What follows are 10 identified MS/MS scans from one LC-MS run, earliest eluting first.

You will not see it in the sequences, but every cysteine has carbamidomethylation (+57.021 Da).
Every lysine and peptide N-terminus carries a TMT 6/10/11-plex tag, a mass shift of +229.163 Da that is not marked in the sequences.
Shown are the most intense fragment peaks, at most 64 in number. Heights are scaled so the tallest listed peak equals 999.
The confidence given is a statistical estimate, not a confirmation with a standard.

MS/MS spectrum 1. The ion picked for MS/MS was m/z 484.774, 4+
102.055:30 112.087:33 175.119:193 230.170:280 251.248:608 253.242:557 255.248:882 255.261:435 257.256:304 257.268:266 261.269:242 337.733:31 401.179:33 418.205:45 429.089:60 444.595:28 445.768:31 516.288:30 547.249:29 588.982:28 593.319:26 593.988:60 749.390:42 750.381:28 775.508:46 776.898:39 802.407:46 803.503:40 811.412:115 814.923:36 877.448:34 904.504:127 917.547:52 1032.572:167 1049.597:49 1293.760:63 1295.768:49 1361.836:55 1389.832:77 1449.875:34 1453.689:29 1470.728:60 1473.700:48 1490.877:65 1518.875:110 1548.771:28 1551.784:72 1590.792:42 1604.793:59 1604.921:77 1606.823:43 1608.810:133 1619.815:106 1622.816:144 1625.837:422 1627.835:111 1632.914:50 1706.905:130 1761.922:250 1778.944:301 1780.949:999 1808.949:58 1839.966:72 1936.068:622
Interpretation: SKENDKENER (confidence 90%)
PTMs: only the fixed ones; Calculated monoisotopic mass: 1935.0630 Da; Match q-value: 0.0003; Precursor neutral mass: 1935.067 Da
Ion assignments: 1936.068 p; 230.170 cleaved tag; 175.119 y1; 1032.572 b5; 904.504 y5; 1518.875 b7; 1389.832 b6; 1604.921 a8; 1490.877 a7; 1361.836 a6; 917.547 b4; 1632.914 b8; 775.508 a3; 418.205 y3; 803.503 b3; 112.087 R-NH3 immonium; 401.179 y3-NH3; 337.733 b2^2; 102.055 E immonium; 547.249 y4

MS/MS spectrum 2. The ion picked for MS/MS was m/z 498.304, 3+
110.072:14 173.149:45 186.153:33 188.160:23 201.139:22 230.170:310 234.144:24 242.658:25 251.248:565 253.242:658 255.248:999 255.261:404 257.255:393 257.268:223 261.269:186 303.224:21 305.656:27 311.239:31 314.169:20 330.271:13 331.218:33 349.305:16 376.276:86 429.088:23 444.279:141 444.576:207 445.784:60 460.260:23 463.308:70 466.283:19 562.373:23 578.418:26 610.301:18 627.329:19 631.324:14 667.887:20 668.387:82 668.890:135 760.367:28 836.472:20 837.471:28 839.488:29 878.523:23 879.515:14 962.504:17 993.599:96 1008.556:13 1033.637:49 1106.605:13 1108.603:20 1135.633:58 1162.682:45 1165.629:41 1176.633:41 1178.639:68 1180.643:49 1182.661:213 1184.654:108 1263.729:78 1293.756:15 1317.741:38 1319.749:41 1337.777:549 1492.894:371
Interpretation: TEGNEKK (confidence 90%)
PTMs: only the fixed ones; Calculated monoisotopic mass: 1491.8865 Da; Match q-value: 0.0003; Precursor neutral mass: 1491.890 Da
Ion assignments: 1492.894 p; 230.170 cleaved tag; 376.276 y1; 1033.637 y5; 1162.682 y6; 331.218 b1; 760.367 b5; 460.260 b2; 303.224 a1; 631.324 b4

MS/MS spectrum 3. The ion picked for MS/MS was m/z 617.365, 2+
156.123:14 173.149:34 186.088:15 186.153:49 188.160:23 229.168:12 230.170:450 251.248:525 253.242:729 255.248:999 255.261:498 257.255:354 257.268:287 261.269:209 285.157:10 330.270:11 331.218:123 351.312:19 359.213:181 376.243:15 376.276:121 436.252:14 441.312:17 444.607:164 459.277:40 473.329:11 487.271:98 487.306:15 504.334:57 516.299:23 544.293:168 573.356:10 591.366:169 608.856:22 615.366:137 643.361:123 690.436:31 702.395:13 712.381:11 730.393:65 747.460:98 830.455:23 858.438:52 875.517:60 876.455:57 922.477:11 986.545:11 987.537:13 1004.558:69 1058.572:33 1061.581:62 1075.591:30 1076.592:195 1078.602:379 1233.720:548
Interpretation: EQGVSQK (confidence 99%)
PTMs: only the fixed ones; Calculated monoisotopic mass: 1232.7130 Da; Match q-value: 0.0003; Precursor neutral mass: 1232.715 Da
Ion assignments: 1233.720 p; 230.170 cleaved tag; 359.213 b1; 591.366 y3; 544.293 b3; 615.366 a4; 643.361 b4; 331.218 a1; 376.276 y1; 487.271 b2; 747.460 y5; 730.393 b5; 875.517 y6; 504.334 y2; 459.277 a2; 690.436 y4; 516.299 a3; 608.856 p-NH3^2; 487.306 y2-NH3; 702.395 a5; 712.381 b5-H2O; 573.356 y3-H2O

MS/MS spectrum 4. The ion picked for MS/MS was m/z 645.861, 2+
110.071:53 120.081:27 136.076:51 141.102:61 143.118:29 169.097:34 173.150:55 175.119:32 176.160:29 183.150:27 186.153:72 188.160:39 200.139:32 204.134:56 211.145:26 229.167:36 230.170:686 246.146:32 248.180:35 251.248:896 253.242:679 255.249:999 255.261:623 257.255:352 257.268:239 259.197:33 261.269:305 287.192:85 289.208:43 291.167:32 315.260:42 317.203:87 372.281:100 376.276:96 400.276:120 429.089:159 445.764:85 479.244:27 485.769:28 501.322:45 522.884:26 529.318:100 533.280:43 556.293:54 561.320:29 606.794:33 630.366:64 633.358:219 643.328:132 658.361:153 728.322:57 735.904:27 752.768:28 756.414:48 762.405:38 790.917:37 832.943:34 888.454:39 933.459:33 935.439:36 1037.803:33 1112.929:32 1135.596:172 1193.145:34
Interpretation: GIEEPCK (confidence 90%)
PTMs: only the fixed ones; Calculated monoisotopic mass: 1289.7055 Da; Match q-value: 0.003; Precursor neutral mass: 1289.707 Da
Ion assignments: 230.170 cleaved tag; 633.358 y3; 658.361 b4; 400.276 b2; 372.281 a2; 529.318 b3; 376.276 y1; 287.192 b1; 630.366 a4; 501.322 a3; 762.405 y4; 259.197 a1

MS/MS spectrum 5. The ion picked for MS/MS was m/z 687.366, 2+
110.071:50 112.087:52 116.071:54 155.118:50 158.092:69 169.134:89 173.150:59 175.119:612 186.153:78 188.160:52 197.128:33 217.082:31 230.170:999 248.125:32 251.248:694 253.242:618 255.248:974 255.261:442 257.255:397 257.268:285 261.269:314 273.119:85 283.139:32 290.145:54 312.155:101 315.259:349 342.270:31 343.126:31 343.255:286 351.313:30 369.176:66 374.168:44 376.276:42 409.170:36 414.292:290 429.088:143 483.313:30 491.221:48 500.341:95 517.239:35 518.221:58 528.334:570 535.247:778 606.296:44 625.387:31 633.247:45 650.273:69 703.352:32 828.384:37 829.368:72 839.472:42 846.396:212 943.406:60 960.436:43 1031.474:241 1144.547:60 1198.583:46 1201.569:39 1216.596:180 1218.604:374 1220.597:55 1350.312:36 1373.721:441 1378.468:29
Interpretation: IANPVDGSTDR (confidence 99%)
PTMs: only the fixed ones; Calculated monoisotopic mass: 1372.7149 Da; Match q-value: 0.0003; Precursor neutral mass: 1372.717 Da
Ion assignments: 230.170 cleaved tag; 535.247 y5; 175.119 y1; 528.334 b3; 1373.721 p; 315.259 a1; 414.292 b2; 343.255 b1; 1031.474 y10; 846.396 y8; 312.155 int. PVD; 500.341 a3; 273.119 y2-NH3; 829.368 y8-NH3; 650.273 y6; 158.092 y1-NH3; 369.176 int. PVDG; 943.406 y9-NH3; 518.221 y5-NH3; 290.145 y2; 112.087 R-NH3 immonium; 633.247 y6-NH3; 374.168 y3-NH3; 960.436 y9; 828.384 y8-H2O; 517.239 y5-H2O; 283.139 int. ANP; 625.387 b4

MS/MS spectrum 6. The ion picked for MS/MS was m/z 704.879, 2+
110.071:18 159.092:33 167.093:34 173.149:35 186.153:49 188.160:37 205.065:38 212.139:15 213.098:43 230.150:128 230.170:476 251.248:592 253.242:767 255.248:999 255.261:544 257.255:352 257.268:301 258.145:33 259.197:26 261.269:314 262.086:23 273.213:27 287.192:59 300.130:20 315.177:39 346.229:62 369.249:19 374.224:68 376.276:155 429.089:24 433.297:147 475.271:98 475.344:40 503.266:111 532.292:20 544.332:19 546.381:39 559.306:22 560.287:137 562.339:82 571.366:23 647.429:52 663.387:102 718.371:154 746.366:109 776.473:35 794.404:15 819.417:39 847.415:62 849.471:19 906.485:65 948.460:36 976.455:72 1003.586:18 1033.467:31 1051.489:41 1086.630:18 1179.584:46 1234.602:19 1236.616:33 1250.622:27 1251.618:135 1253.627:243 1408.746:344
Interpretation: GSEGWTEGK (confidence 99%)
PTMs: only the fixed ones; Calculated monoisotopic mass: 1407.7400 Da; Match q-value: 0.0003; Precursor neutral mass: 1407.743 Da
Ion assignments: 230.170 cleaved tag; 1408.746 p; 376.276 y1; 718.371 a5; 433.297 y2; 560.287 b4; 503.266 b3; 746.366 b5; 663.387 y4; 475.271 a3; 562.339 y3; 976.455 b7; 374.224 b2; 906.485 y6; 847.415 b6; 346.229 a2; 287.192 b1; 819.417 a6; 948.460 a7; 159.092 W immonium; 259.197 a1; 532.292 a4; 849.471 y5; 544.332 y3-H2O

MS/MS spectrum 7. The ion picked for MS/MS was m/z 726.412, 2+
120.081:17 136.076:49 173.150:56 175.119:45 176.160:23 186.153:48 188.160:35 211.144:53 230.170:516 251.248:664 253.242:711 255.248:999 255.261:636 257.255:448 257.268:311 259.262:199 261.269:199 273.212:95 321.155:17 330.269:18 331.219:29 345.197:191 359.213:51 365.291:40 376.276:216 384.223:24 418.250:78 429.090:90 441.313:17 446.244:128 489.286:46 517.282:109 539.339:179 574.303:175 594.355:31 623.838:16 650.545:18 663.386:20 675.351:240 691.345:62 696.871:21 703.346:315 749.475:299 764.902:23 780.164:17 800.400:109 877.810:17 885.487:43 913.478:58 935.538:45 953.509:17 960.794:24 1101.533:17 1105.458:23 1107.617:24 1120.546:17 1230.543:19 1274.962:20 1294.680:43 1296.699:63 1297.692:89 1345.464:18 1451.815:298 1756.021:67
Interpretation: DTAGEPLYK (confidence 99%)
PTMs: only the fixed ones; Calculated monoisotopic mass: 1450.8073 Da; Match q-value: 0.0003; Precursor neutral mass: 1450.809 Da
Ion assignments: 230.170 cleaved tag; 703.346 b5; 749.475 y4; 1451.815 p; 675.351 a5; 376.276 y1; 345.197 b1; 539.339 y2; 574.303 b4; 446.244 b2; 517.282 b3; 800.400 b6; 418.250 a2; 913.478 b7; 136.076 Y immonium; 489.286 a3; 935.538 y6; 885.487 a7; 1107.617 y8

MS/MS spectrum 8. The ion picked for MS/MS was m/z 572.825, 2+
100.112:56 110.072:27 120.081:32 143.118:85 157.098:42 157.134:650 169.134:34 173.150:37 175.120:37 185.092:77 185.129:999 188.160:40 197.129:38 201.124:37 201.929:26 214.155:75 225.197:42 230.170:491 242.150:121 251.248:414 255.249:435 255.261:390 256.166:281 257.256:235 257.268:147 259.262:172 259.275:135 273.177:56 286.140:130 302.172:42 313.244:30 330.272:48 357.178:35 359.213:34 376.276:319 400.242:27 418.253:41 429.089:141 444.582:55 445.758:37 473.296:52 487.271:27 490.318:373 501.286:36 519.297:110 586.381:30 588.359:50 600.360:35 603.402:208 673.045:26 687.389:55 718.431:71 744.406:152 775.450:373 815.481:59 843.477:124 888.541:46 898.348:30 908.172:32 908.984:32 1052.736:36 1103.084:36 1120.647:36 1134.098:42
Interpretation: STTPAGVPSV (confidence 90%)
PTMs: only the fixed ones; Calculated monoisotopic mass: 1143.6338 Da; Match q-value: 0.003; Precursor neutral mass: 1143.635 Da
Ion assignments: 230.170 cleaved tag; 744.406 b6; 843.477 b7; 519.297 b3; 815.481 a7; 687.389 b5; 302.172 y3; 418.253 b2; 501.286 b3-H2O; 400.242 b2-H2O

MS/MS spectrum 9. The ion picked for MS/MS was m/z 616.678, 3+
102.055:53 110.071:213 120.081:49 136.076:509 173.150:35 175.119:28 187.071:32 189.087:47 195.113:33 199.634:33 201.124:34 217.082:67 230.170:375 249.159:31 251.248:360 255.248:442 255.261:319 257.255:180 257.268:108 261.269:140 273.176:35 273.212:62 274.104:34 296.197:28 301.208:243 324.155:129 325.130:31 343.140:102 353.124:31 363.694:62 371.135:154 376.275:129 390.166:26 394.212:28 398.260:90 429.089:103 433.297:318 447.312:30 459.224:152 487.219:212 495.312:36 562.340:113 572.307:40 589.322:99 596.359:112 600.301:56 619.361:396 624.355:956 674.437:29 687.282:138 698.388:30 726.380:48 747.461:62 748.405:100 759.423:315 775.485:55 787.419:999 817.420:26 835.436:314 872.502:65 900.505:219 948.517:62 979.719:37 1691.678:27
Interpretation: APPEYIISEGEGK (confidence 99%)
PTMs: only the fixed ones; Calculated monoisotopic mass: 1847.0082 Da; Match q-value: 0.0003; Precursor neutral mass: 1847.012 Da
Ion assignments: 787.419 b5; 624.355 b4; 136.076 Y immonium; 619.361 y4; 230.170 cleaved tag; 433.297 y2; 759.423 a5; 835.436 y6; 301.208 b1; 900.505 b6; 487.219 int. PPEY; 324.155 int. PPE; 376.275 y1; 562.340 y3; 596.359 a4; 748.405 y5; 398.260 b2; 217.082 int. SE; 872.502 a6; 948.517 y7; 273.212 a1; 600.301 int. PPEYI; 102.055 E immonium; 189.087 int. SE-CO; 495.312 b3; 274.104 int. SEG; 201.124 int. IS; 195.113 int. PP; 187.071 int. EG; 817.420 y6-H2O; 390.166 int. PEY

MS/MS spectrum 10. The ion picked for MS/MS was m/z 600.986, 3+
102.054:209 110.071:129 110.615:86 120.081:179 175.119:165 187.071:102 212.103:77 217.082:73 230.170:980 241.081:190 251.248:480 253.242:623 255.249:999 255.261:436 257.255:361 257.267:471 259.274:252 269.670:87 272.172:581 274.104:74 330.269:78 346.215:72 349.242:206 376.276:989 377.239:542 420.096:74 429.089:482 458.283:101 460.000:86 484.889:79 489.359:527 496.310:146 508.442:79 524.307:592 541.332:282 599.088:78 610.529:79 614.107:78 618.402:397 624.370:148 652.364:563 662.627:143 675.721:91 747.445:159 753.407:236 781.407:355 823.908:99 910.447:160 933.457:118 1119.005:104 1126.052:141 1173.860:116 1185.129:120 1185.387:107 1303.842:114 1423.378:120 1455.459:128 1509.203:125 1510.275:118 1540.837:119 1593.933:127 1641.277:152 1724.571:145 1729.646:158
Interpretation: FFQEEGSEELK (confidence 99%)
PTMs: only the fixed ones; Calculated monoisotopic mass: 1799.9347 Da; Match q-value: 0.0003; Precursor neutral mass: 1799.936 Da
Ion assignments: 376.276 y1; 230.170 cleaved tag; 524.307 b2; 652.364 b3; 377.239 b1; 489.359 y2; 618.402 y3; 781.407 b4; 102.054 E immonium; 349.242 a1; 120.081 F immonium; 910.447 b5; 747.445 y4; 624.370 a3; 496.310 a2; 274.104 int. EGS

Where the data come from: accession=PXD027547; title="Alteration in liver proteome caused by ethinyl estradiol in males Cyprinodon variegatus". The sample is from Cyprinodon variegatus. Experimental condition: run type: fraction series; material: liver; sex: male; TMT mix: 5 ethinyl estradiol 100 ng/L pools and 5 solvent control (DMSO) pools; time: 7 days exposure. The protein sample was treated with trypsin for digestion. Acquisition instrument: LTQ Orbitrap Elite.